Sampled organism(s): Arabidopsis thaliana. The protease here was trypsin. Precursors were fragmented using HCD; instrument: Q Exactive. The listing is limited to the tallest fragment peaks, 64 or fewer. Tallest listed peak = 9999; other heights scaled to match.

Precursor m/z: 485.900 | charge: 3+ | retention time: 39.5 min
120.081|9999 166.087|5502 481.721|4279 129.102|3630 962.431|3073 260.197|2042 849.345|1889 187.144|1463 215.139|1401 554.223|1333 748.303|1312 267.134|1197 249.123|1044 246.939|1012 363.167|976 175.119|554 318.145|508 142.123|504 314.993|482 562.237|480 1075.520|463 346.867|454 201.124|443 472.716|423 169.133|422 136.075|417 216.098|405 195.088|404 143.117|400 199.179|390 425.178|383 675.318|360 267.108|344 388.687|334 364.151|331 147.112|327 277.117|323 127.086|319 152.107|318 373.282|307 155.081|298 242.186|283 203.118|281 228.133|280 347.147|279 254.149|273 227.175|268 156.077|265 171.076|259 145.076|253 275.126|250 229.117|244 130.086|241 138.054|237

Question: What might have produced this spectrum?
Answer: LTGHHETADINTF
Est. probability: 0.99
Next best: none in contention

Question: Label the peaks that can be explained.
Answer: imm(F) (120.08), y(1) (166.09), b(9) 2+ (481.72), b(9) (962.43), a(2) (187.14), b(2) (215.14), y(2) (267.13), y(2)-H2O (249.12), y(3)-H2O (363.17), b(10) (1075.52), int(DI-CO) (201.12), b(9)-H2O 2+ (472.72), int(NT) (216.10), int(GH) (195.09), b(6) (675.32), int(HE) (267.11), b(7) 2+ (388.69), y(3)-NH3 (364.15), int(IN) (228.13), b(3)-H2O (254.15), int(HH) (275.13), int(DI) (229.12)